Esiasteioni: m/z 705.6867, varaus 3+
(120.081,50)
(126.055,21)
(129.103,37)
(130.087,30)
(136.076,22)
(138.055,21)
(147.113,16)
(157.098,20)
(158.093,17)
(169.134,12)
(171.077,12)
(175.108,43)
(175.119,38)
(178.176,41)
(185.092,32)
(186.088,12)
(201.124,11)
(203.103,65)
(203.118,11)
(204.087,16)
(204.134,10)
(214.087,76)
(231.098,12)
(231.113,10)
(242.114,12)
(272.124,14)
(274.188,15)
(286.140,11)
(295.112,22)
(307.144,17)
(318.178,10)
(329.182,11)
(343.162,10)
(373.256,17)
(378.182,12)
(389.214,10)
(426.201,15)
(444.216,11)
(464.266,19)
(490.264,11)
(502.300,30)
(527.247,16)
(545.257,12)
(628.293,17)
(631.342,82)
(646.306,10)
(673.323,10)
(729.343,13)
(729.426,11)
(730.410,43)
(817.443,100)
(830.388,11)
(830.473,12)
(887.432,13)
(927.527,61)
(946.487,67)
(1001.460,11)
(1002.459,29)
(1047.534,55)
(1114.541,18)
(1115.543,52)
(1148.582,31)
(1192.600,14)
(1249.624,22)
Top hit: TTSTATTTTTTTESVEEVVR
Certainty: secure, 99%
Chemical formula: C85H147N23O39
Monoisotopic mass: 2114.0227 Da
Intensity explained: 44%
Cleavages seen: 12 of 19
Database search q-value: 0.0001
From protein: Amyloid-beta precursor protein (App, P12023)
Residues: 269-288
Taxon: Mus musculus
Order taken from the database: S3-T9
Assignments: 817.443 y7; 631.342 y5; 946.487 y8; 203.103 b2; 1047.534 y9; 730.410 y6; 175.108 a2; 175.119 y1; 185.092 b2-H2O; 1148.582 y10; 502.300 y4; 1249.624 y11; 158.093 y1-NH3; 373.256 y3; 274.188 y2; 272.124 b3-H2O; 545.257 b6-H2O; 231.098 int. TE; 646.306 b7-H2O

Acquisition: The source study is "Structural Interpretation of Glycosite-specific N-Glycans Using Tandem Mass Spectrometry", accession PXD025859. Sample conditions: organism: Mus musculus; material: brain; treatment: hexosaminidase. Cleaved with trypsin. Acquisition: HCD on Orbitrap Fusion Lumos.